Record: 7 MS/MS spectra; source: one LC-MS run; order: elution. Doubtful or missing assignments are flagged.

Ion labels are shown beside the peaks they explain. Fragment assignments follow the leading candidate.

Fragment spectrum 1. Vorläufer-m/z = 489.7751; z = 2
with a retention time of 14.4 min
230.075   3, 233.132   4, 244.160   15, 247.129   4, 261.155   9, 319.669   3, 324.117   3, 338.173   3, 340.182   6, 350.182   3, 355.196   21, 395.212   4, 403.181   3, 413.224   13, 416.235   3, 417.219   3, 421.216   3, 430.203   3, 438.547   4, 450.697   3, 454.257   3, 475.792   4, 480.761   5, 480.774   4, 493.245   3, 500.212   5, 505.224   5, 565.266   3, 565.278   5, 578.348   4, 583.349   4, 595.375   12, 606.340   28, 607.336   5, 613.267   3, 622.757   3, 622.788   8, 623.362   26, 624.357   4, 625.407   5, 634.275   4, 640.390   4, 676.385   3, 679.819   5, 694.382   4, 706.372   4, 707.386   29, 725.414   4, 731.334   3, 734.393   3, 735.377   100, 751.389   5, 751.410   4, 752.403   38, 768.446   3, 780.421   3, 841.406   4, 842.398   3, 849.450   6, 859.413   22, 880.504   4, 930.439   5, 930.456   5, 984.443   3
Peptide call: none found
Observed mass: 977.536 Da

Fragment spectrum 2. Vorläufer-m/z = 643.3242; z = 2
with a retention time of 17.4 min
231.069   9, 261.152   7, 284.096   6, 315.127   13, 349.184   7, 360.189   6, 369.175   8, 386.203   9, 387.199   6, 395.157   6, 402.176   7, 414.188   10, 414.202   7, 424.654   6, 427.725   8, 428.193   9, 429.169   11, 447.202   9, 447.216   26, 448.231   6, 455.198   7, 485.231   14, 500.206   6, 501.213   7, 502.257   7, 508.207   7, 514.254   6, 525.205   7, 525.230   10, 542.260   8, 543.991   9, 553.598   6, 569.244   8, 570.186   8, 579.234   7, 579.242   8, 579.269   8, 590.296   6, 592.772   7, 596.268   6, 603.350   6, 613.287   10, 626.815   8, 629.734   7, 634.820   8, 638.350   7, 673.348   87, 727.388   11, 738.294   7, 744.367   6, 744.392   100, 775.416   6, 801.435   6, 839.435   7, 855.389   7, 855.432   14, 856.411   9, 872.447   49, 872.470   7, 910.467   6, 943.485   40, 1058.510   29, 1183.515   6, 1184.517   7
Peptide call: unassigned
Observed mass: 1284.634 Da

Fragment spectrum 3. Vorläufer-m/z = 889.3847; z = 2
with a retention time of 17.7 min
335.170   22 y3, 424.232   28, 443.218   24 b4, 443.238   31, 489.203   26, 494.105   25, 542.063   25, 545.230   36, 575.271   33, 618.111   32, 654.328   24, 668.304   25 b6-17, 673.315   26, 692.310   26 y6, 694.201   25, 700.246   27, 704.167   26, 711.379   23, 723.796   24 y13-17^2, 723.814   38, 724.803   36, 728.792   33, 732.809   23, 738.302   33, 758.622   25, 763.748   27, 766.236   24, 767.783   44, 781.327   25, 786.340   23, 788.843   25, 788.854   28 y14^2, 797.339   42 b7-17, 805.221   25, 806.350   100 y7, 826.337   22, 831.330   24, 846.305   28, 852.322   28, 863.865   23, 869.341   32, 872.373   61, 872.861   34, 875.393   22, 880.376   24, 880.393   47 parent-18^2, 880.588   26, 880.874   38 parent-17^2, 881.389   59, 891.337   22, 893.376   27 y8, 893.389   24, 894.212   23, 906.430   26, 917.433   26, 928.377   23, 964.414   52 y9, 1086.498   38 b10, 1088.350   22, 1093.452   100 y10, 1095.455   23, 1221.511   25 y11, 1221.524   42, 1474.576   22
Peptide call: SNIQNQEASNNQN(deam)GMK
Estimated confidence: more likely than not
Alternative assignments: SNIQNQEASNN(deam)QNGMK, less likely; SNIQNQEASNNQ(deam)NGMK, less likely
Observed mass: 1776.755 Da

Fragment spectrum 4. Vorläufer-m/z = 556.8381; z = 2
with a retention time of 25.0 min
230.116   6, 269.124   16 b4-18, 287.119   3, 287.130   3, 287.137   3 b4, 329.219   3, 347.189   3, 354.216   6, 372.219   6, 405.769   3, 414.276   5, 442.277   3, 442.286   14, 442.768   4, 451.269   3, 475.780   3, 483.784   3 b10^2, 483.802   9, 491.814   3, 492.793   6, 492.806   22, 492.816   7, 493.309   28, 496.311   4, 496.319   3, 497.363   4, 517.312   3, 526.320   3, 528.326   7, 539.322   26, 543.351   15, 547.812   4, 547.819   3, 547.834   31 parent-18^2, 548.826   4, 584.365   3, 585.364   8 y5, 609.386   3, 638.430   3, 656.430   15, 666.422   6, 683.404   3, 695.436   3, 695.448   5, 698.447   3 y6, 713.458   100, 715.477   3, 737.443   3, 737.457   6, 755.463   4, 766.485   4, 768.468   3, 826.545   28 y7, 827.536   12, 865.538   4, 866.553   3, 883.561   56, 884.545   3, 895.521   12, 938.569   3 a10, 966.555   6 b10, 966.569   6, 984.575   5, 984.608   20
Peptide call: ASGAKIITQ(-nh3)IK
Estimated confidence: less likely
Alternative assignments: ASAGKIITQ(-nh3)IK, less likely
Observed mass: 1111.662 Da

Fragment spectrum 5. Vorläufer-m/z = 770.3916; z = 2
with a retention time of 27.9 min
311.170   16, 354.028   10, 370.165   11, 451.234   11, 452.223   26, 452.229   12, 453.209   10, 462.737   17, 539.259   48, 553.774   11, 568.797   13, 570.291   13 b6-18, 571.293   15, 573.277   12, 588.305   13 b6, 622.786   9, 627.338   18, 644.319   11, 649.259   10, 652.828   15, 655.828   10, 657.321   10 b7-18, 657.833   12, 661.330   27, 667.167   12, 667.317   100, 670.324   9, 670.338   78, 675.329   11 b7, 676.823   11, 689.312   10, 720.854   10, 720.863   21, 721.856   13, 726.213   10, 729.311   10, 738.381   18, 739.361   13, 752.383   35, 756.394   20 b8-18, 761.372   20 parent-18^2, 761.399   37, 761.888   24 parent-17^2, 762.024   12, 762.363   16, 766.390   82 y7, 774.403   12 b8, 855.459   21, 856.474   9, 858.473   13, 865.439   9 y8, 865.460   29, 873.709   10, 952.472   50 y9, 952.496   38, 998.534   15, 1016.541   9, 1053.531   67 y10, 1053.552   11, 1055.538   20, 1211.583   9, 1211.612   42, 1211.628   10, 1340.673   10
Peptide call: KETGATSVYIPSGMV
Estimated confidence: about even
Alternative assignments: nothing close
Observed mass: 1538.769 Da

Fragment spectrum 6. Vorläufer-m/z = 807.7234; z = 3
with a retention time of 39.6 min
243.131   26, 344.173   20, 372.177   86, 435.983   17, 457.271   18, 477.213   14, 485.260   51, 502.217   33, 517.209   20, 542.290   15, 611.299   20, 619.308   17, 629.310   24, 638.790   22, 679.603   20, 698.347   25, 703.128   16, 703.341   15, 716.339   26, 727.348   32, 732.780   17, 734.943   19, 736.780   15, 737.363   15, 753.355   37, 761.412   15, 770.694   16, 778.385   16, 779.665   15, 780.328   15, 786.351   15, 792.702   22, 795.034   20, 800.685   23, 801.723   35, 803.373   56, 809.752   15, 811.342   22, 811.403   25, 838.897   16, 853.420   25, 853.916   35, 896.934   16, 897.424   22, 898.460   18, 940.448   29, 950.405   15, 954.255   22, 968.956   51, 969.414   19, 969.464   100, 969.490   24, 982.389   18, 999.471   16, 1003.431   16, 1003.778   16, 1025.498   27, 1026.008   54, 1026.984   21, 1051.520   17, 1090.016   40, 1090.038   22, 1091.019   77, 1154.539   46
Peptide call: not identified
Observed mass: 2420.148 Da

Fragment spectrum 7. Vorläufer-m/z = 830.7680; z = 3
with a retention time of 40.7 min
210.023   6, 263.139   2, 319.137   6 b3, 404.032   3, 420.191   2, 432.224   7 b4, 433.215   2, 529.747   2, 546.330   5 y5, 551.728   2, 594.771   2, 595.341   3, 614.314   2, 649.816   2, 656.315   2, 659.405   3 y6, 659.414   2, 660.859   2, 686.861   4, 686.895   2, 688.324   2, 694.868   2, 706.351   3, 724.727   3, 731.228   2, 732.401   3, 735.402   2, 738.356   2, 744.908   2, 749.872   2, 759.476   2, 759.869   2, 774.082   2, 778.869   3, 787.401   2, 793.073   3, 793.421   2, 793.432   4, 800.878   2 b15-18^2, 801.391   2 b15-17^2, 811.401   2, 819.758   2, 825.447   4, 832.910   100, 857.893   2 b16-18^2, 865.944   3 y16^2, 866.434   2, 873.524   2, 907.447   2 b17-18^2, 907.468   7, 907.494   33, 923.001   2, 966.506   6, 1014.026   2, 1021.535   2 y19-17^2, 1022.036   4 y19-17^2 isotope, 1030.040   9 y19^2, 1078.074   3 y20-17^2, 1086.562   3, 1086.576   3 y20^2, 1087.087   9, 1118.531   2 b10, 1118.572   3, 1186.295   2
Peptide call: NGFIQSLKDDPSQSTNVLGEAK(me)K
Estimated confidence: less likely
Alternative assignments: NGFIQSLKDDPSQSTNVLGE(me)AKK, less likely
Observed mass: 2489.282 Da

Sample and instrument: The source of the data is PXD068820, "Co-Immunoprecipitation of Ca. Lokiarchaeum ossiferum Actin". The sample is from Candidatus Lokiarchaeum ossiferum. Recorded for this sample: material: formaldehyde-crosslinked cell lysate; treatment: anti-Lokiactin antibody pull-down; extract: immunoprecipitation, on-bead digest. Proteolysis was carried out with trypsin. These spectra were measured on timsTOF HT.